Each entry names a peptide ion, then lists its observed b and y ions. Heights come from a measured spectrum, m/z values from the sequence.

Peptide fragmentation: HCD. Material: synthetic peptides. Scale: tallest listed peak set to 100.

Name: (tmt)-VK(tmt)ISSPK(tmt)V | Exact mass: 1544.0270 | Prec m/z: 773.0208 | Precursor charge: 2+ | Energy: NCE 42
mass         intensity    Annotation
329.239      43           b1
443.810      5            b4++
475.344      8            y2
487.326      4            b5++
572.397      98           y3
608.905      17           y7++
659.429      29           y4
686.497      100          b2
714.481      26           b7++
746.461      39           y5
799.581      42           b3
859.545      26           y6
886.613      32           b4
973.645      36           b5
1216.803     18           y7
END

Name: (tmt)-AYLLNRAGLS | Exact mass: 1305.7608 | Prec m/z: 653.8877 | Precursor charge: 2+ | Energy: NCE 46
mass         intensity    Annotation
106.050      2            y1
219.134      3            y2
301.207      42           b1
464.271      83           b2
480.795      6            b6++
503.294      7            y5
544.824      2            b8++
577.355      100          b3
617.337      5            y6
690.439      36           b4
730.421      8            y7
804.482      18           b5
843.505      8            y8
1006.568     7            y9
1088.641     2            b8
END

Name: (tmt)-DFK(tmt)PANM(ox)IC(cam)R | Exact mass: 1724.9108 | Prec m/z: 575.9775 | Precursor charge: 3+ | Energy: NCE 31
mass         intensity    Annotation
175.119      67           y1
335.150      8            y2
345.197      62           b1
425.265      100          b3++
439.205      4            y7++
448.234      8            y3
473.792      5            b4++
492.266      9            b2
509.310      29           b5++
566.332      62           b6++
595.269      4            y4
617.833      10           y8++
639.849      50           b7++
691.368      46           y9++
696.391      42           b8++
776.407      31           b9++
849.523      4            b3
877.402      26           y7
END

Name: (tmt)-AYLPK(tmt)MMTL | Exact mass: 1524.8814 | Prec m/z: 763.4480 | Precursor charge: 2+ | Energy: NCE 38
mass         intensity    Annotation
233.150      4            y2
301.207      64           b1
464.271      89           b2
516.336      36           b5++
577.355      90           b3
581.857      50           b6++
647.377      34           b7++
697.901      23           b8++
852.488      8            y5
949.541      100          y6
1062.625     18           y7
1225.689     13           y8
END

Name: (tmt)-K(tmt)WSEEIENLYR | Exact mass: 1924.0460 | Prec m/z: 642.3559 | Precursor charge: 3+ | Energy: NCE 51
mass         intensity    Annotation
175.119      100          y1
294.218      20           b1++
338.182      17           y2
387.257      11           b2++
430.773      20           b3++
451.266      11           y3
495.295      49           b4++
559.816      75           b5++
565.309      22           y4
587.428      14           b1
616.358      12           b6++
680.879      3            b7++
694.352      7            y5
773.507      2            b2
807.436      12           y6
860.539      2            b3
936.479      9            y7
989.582      9            b4
1065.521     2            y8
1118.625     6            b5
1152.553     5            y9
END

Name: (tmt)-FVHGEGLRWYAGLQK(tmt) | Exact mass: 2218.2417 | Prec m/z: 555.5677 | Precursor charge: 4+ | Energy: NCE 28
mass         intensity    Annotation
252.671      18           y2++
307.187      31           b3++
309.213      8            y3++
335.697      10           b4++
337.724      2            y4++
375.884      2            b8+++
376.276      63           y1
377.239      4            b1
400.219      12           b5++
428.729      2            b6++
476.307      27           b2
492.265      12           b10+++
504.334      90           y2
515.944      27           b11+++
534.951      53           b12+++
563.322      20           b8++
572.646      24           b13+++
581.988      6            y13+++
613.366      4            b3
615.332      12           b14+++
617.418      4            y3
625.864      2            y8++
656.362      4            b9++
674.440      10           y4
682.406      2            y9++
710.917      14           y10++
737.893      10           b10++
745.477      2            y5
773.412      18           b11++
775.438      10           y11++
801.923      100          b12++
803.949      43           y12++
858.465      29           b13++
END